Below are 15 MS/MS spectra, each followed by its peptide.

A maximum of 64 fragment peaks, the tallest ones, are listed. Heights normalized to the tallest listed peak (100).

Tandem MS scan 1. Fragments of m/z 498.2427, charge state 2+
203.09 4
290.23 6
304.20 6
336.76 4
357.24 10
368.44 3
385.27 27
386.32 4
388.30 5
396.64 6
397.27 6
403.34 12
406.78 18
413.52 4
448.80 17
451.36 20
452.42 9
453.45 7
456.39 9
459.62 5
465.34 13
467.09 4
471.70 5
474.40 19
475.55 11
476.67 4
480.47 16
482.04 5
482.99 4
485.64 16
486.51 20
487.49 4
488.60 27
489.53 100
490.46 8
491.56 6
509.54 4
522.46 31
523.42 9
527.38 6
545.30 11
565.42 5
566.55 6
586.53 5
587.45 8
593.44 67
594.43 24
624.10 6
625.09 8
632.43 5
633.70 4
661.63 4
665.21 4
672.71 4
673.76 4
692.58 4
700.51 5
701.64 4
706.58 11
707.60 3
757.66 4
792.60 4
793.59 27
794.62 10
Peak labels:
b3	290.23
b4-H2O	385.27
b4-H2O isotope	386.32
b4	403.34
y3	451.36
b5-H2O	456.39
b5	474.40
precursor-H2O++	489.53
y4	522.46
y4 isotope	523.42
b6-H2O	527.38
b6	545.30
y5	593.44
y5 isotope	594.43
b7	692.58
y6	706.58
y6 isotope	707.60
y7	793.59
y7 isotope	794.62
Peptide matches:
- SDSIAAFER (0.99)
Chemical formula: C42H66N12O16; Theoretical neutral mass: 994.4720 Da; Error: -1.1 ppm; Taxon: Selaginella moellendorffii; Precursor neutral mass: 994.471 Da; Residues whose order the peaks leave open: S1-D2, E8-R9

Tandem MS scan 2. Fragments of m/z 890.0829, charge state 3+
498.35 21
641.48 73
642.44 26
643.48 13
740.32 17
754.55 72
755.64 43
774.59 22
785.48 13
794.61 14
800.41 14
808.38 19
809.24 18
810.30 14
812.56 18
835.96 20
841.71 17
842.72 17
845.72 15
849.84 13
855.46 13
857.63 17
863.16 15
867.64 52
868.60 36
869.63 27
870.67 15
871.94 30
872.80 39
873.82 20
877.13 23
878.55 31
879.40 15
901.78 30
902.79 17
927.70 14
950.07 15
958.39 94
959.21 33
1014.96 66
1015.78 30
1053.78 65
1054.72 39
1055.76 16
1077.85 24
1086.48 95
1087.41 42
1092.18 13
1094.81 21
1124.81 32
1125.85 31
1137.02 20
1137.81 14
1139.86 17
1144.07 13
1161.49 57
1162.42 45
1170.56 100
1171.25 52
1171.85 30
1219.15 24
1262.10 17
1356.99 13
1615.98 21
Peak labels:
b5	498.35
y5	641.48
y5 isotope	642.44
y6	754.55
y6 isotope	755.64
b16++	808.38
y7	867.64
y7 isotope	868.60
y15-H2O++	877.13
b17++	901.78
b18++	958.39
b19++	1014.96
y8	1053.78
y8 isotope	1054.72
y19++	1086.48
y9	1124.81
b16	1615.98
Peptide matches:
- TDIPAPDMGTNAQTMAWILDEYSK (0.90)
Chemical formula: C116H178N28O40S2; Theoretical neutral mass: 2667.2197 Da; Error: +2.7 ppm; Precursor neutral mass: 2667.227 Da; Residues whose order the peaks leave open: T1-A5, P6-M15, D20-K24

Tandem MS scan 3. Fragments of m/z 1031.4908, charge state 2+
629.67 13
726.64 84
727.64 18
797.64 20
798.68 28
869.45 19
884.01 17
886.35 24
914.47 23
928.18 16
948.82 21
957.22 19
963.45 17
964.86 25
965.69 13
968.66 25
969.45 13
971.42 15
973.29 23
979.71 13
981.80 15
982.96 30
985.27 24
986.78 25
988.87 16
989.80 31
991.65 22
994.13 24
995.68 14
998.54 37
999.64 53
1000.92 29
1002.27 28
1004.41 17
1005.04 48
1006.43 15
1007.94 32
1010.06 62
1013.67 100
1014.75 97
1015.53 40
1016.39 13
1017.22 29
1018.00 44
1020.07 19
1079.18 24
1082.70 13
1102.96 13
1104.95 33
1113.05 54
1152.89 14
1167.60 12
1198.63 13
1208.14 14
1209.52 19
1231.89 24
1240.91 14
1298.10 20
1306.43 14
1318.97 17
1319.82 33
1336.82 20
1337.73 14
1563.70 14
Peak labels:
y6	726.64
y6 isotope	727.64
y7	797.64
Peptide matches:
- ESASSSSEGGSNGGAAPLLEVR (0.90)
Chemical formula: C82H136N26O36; Theoretical neutral mass: 2060.9611 Da; Error: +2.9 ppm; Precursor neutral mass: 2060.967 Da; Residues whose order the peaks leave open: E1-A15, P17-R22

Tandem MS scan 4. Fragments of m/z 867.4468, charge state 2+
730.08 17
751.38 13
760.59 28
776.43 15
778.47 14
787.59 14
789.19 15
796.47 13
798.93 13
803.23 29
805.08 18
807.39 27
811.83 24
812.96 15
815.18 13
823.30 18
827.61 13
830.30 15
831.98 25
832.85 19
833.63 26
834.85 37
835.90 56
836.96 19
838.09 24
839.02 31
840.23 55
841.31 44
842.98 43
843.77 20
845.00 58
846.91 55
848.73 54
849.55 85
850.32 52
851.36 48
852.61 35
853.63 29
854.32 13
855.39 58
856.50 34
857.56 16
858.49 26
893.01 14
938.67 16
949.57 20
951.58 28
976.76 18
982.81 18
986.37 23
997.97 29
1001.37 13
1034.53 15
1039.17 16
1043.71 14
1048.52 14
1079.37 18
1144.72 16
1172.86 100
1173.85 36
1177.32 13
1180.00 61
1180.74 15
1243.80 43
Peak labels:
b7	796.47
y8	938.67
b10	1144.72
y10	1172.86
y10 isotope	1173.85
y11	1243.80
Peptide matches:
- ITYIAPHGQYSLQDK (0.90)
Chemical formula: C79H120N20O24; Theoretical neutral mass: 1732.8784 Da; Error: +0.4 ppm; Taxon: Selaginella moellendorffii; Precursor neutral mass: 1732.879 Da; Residues whose order the peaks leave open: I1-I4, P6-H7, G8-Y10, S11-K15

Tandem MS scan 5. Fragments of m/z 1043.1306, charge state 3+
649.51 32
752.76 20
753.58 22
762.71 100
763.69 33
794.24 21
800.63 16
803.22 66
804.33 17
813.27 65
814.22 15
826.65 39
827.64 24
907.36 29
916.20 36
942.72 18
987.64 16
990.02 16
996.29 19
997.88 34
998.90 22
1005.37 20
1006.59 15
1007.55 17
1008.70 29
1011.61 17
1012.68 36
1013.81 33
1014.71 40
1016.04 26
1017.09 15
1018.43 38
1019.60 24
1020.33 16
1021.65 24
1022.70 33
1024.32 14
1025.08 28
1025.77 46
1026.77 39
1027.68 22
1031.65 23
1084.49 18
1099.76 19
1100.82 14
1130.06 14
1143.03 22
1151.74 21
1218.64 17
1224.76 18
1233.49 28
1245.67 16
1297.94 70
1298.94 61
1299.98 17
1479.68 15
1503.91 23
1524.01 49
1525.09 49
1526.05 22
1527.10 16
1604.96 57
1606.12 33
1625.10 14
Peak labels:
y12++	649.51
b14++	752.76
y14++	762.71
b15-H2O++	794.24
b15++	803.22
y15++	813.27
y7	826.65
y7 isotope	827.64
b17++	916.20
y9	1012.68
y10	1099.76
y10 isotope	1100.82
b22++	1151.74
b23++	1233.49
b12	1245.67
y12	1297.94
y12 isotope	1298.94
b14	1503.91
y14	1524.01
y14 isotope	1525.09
b15	1604.96
b15 isotope	1606.12
y15	1625.10
Peptide matches:
- AVGDEEDSKDAQEETPEPTSSVYSDNLSK (0.90)
Chemical formula: C128H199N33O58; Theoretical neutral mass: 3126.3637 Da; Error: +2.0 ppm; Taxon: Selaginella moellendorffii; Precursor neutral mass: 3126.370 Da; Residues whose order the peaks leave open: A1-Q12, P16-E17, P18-T19, S21-V22, S24-K29

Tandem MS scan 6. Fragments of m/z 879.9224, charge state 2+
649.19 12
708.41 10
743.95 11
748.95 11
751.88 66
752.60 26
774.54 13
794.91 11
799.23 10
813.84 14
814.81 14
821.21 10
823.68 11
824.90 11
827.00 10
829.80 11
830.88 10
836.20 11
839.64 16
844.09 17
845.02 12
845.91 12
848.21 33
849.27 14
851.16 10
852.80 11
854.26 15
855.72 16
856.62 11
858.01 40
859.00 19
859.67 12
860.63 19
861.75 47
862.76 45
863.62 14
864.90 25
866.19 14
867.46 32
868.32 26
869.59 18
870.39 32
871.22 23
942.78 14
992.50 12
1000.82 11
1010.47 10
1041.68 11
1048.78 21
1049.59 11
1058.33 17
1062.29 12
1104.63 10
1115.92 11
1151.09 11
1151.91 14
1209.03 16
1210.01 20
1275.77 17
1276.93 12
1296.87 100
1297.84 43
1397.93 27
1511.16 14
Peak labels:
y10++	649.19
y5	708.41
y13++	829.80
y6	855.72
y6 isotope	856.62
y7	942.78
b11-H2O	1275.77
b11-H2O isotope	1276.93
y10	1296.87
y10 isotope	1297.84
y11	1397.93
Peptide matches:
- TM[Oxidation]ITPEQSFELYQR (0.99)
Chemical formula: C77H119N19O26S; Theoretical neutral mass: 1757.8294 Da; Error: +0.5 ppm; Taxon: Selaginella moellendorffii; Precursor neutral mass: 1757.830 Da; Residues whose order the peaks leave open: M2-I3, P5-Q7, E10-R14

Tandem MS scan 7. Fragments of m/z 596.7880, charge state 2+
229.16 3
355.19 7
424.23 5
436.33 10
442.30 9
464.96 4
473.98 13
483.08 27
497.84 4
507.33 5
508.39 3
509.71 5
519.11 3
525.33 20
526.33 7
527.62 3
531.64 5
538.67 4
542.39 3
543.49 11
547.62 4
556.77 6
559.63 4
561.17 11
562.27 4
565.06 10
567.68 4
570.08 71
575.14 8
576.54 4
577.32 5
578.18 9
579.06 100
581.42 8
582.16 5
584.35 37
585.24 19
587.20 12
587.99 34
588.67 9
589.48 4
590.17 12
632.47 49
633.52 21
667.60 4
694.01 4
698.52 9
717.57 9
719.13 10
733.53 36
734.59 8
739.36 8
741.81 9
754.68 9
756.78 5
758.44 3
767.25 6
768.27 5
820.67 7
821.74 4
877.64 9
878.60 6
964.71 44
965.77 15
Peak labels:
b2	229.16
b4-H2O	355.19
y4	436.33
b5-H2O	442.30
y10-H2O++	473.98
y10++	483.08
b6-H2O	543.49
b6	561.17
b6 isotope	562.27
precursor-H2O++	587.99
y6	632.47
y6 isotope	633.52
y7	733.53
y7 isotope	734.59
b8-H2O	739.36
y8	820.67
y8 isotope	821.74
y9	877.64
y9 isotope	878.60
y10	964.71
y10 isotope	965.77
Peptide matches:
- EVSGSTPVDSSK (0.99)
Chemical formula: C48H81N13O22; Theoretical neutral mass: 1191.5619 Da; Error: -0.4 ppm; Taxon: Selaginella moellendorffii; Precursor neutral mass: 1191.561 Da; Residues whose order the peaks leave open: E1-V2, P7-V8, D9-K12

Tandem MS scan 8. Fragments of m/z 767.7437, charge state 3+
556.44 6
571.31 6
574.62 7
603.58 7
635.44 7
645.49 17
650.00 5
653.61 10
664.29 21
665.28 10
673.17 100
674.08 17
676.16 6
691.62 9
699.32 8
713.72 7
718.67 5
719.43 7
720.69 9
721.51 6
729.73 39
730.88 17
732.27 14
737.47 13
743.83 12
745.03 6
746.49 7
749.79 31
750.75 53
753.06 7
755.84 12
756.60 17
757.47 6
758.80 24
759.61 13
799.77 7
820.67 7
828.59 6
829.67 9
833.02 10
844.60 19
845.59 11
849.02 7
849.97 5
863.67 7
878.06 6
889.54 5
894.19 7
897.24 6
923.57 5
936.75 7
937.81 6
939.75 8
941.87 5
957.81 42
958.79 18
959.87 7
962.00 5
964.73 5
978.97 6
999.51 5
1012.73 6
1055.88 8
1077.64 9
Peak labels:
b11++	556.44
b6	603.58
y5	645.49
y12++	673.17
b14++	699.32
y13-H2O++	720.69
y13++	729.73
b8	844.60
b8 isotope	845.59
b9	957.81
b9 isotope	958.79
y9	1077.64
Peptide matches:
- FLGGDLLQLPGLDGM[Oxidation]IDEIIR (0.90)
Chemical formula: C103H169N25O32S; Theoretical neutral mass: 2300.2086 Da; Error: +0.3 ppm; Precursor neutral mass: 2300.209 Da; Residues whose order the peaks leave open: F1-L6, L7-Q8, P10-G11, D13-G14, M15-I16, D17-R21

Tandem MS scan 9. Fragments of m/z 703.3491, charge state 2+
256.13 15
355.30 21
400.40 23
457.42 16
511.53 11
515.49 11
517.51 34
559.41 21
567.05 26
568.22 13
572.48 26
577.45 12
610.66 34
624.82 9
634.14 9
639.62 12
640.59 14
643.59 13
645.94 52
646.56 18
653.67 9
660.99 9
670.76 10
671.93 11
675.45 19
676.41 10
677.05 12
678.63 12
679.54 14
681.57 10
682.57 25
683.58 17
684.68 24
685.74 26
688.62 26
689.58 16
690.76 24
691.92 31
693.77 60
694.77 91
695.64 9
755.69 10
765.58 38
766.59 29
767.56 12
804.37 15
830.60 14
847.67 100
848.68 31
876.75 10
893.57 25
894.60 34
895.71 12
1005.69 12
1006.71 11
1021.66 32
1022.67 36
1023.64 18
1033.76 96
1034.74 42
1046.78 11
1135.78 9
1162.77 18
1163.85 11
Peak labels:
b3-H2O	256.13
b4-H2O	355.30
y3	400.40
y4	515.49
y8++	517.51
b5	559.41
y9++	567.05
y10++	610.66
y5	643.59
y11++	645.94
y6-H2O	682.57
b6-H2O	688.62
precursor-H2O++	694.77
y7-NH3	830.60
y7	847.67
y7 isotope	848.68
y8	1033.76
y8 isotope	1034.74
b10	1162.77
b10 isotope	1163.85
Peptide matches:
- DASVWFGQDRPK (0.99)
Chemical formula: C63H92N18O19; Theoretical neutral mass: 1404.6786 Da; Error: +3.6 ppm; Precursor neutral mass: 1404.684 Da; Residues whose order the peaks leave open: F6-G7, P11-K12

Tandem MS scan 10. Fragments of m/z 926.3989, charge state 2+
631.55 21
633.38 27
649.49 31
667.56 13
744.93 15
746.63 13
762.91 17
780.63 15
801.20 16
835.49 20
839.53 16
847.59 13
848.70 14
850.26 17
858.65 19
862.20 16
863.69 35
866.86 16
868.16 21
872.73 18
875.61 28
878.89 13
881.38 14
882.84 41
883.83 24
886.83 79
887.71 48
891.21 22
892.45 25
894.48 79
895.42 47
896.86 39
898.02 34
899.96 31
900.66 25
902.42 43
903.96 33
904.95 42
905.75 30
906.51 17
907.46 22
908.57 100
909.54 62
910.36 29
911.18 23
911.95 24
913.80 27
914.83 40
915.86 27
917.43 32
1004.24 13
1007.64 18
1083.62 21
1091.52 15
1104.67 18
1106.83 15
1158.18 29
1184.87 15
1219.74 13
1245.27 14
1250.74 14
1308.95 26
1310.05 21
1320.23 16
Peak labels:
y5	633.38
y6	746.63
y15++	847.59
y7	875.61
precursor-H2O++	917.43
b12	1219.74
Peptide matches:
- SAAAQDNGMMEIDNQEK (0.90)
Chemical formula: C72H118N22O31S2; Theoretical neutral mass: 1850.7775 Da; Error: +3.1 ppm; Precursor neutral mass: 1850.783 Da; Residues whose order the peaks leave open: S1-A2, A3-M10, D13-K17

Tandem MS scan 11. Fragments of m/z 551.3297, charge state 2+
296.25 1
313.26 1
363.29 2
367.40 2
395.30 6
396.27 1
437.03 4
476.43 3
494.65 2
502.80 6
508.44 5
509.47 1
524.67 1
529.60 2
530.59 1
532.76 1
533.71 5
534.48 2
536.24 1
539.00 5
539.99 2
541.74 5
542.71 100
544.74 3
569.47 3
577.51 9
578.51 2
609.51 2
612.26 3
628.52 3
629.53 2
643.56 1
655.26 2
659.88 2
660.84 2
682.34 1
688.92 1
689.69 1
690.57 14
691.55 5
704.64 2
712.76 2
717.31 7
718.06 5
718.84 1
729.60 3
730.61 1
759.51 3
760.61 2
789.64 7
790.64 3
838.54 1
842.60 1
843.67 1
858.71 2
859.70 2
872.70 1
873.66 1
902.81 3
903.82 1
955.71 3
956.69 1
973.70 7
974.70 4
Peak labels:
y4	476.43
b5-NH3	508.44
b5-NH3 isotope	509.47
precursor-H2O++	542.71
y5	577.51
y5 isotope	578.51
y6	690.57
y6 isotope	691.55
y7	789.64
y7 isotope	790.64
y8	902.81
y8 isotope	903.82
y9	973.70
y9 isotope	974.70
Peptide matches:
- QAIVLTISEK (0.99)
Chemical formula: C49H88N12O16; Theoretical neutral mass: 1100.6441 Da; Error: +0.7 ppm; Precursor neutral mass: 1100.645 Da; Residues whose order the peaks leave open: I7-K10

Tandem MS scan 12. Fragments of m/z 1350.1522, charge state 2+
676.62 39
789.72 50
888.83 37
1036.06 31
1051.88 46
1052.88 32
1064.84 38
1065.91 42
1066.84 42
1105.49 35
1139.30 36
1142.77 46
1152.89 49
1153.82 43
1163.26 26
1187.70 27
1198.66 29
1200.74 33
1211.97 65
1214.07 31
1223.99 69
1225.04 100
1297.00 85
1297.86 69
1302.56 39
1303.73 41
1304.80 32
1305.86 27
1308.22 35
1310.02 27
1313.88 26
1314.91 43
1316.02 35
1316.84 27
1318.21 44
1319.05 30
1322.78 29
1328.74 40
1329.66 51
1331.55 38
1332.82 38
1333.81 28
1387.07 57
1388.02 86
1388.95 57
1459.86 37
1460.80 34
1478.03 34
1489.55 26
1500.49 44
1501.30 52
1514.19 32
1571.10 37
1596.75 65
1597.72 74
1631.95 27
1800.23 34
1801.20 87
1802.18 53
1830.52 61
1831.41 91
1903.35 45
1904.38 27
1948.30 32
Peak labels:
y7	676.62
y8	789.72
y9	888.83
y10	1051.88
y10 isotope	1052.88
y11	1152.89
y11 isotope	1153.82
b10	1200.74
y12	1223.99
b11	1313.88
y13	1387.07
b14-NH3	1631.95
y17	1800.23
Peptide matches:
- YVNDFNFGNELYATYVISTVGNAK (0.90)
Chemical formula: C124H179N29O39; Theoretical neutral mass: 2698.2915 Da; Error: -0.6 ppm; Precursor neutral mass: 2698.290 Da; Residues whose order the peaks leave open: Y1-F7, G8-E10, S18-K24

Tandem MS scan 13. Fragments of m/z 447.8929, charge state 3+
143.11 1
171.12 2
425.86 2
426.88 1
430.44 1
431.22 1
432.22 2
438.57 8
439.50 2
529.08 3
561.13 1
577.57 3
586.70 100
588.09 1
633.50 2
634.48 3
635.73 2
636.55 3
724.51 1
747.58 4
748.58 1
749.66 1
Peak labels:
b2	171.12
y10++	529.08
y11++	586.70
y12++	635.73
Peptide matches:
- AVDDTTLEVGGHK (0.90)
Chemical formula: C56H92N16O22; Theoretical neutral mass: 1340.6572 Da; Error: -0.3 ppm; Precursor neutral mass: 1340.657 Da; Residues whose order the peaks leave open: D4-K13

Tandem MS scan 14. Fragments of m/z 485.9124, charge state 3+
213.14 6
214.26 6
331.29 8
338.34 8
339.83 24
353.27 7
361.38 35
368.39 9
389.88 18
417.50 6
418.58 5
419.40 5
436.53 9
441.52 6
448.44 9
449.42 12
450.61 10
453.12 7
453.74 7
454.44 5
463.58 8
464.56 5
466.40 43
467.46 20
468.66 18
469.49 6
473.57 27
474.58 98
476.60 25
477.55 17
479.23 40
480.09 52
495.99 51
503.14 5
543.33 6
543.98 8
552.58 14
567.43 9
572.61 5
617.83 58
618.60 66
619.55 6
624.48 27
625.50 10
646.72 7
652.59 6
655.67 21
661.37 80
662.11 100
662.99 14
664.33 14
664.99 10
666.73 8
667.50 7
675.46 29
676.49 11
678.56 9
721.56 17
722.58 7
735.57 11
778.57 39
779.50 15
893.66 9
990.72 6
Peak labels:
b6++	339.83
b3	353.27
y6++	361.38
b7++	368.39
y7++	389.88
b9-H2O++	436.53
b4-H2O	448.44
b4-NH3	449.42
b4	466.40
precursor-H2O+++	480.09
y9++	495.99
y10++	552.58
y4	567.43
y5	624.48
y5 isotope	625.50
b12++ or y12-H2O++	655.67
y12++	664.33
b6	678.56
y6	721.56
y6 isotope	722.58
b7	735.57
y7	778.57
y7 isotope	779.50
y8	893.66
y9	990.72
Peptide matches:
- KSHIPDGPGYQEK (0.99)
Chemical formula: C64H98N18O21; Theoretical neutral mass: 1454.7154 Da; Error: -0.0 ppm; Precursor neutral mass: 1454.715 Da; Residues whose order the peaks leave open: S2-H3, Y10-K13

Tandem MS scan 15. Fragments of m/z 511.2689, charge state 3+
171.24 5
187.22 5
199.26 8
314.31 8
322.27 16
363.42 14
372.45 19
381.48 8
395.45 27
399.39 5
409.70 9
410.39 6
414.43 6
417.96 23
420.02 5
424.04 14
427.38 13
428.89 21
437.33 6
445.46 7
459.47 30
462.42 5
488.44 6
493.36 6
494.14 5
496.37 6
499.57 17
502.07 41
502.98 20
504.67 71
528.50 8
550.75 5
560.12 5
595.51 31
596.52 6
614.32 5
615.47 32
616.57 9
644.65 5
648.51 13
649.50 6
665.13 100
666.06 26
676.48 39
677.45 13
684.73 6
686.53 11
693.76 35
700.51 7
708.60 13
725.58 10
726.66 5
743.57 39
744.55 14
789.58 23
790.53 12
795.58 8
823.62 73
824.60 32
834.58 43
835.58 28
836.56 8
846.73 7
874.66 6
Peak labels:
y8++	372.45
b6++	395.45
y4	414.43
b7++	424.04
y9++	428.89
b8++	459.47
y5	528.50
b10++	560.12
y6	615.47
y6 isotope	616.57
b5	676.48
b5 isotope	677.45
y7	686.53
b13++	693.76
y8	743.57
y8 isotope	744.55
b6	789.58
b6 isotope	790.53
b7	846.73
Peptide matches:
- DHYFILGASNPAVK (0.99)
Chemical formula: C71H106N18O20; Theoretical neutral mass: 1530.7831 Da; Error: +1.2 ppm; Precursor neutral mass: 1530.785 Da; Residues whose order the peaks leave open: D1-I5, P11-V13

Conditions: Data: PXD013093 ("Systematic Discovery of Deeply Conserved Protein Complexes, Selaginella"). The sample is from Selaginella moellendorffii. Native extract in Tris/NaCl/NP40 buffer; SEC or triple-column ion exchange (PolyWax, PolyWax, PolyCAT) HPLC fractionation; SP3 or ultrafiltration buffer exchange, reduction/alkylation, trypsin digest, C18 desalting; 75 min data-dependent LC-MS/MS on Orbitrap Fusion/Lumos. The proteins were cleaved with trypsin. Instrument: Orbitrap Fusion Lumos. Fragment m/z values are accurate only to about 0.5.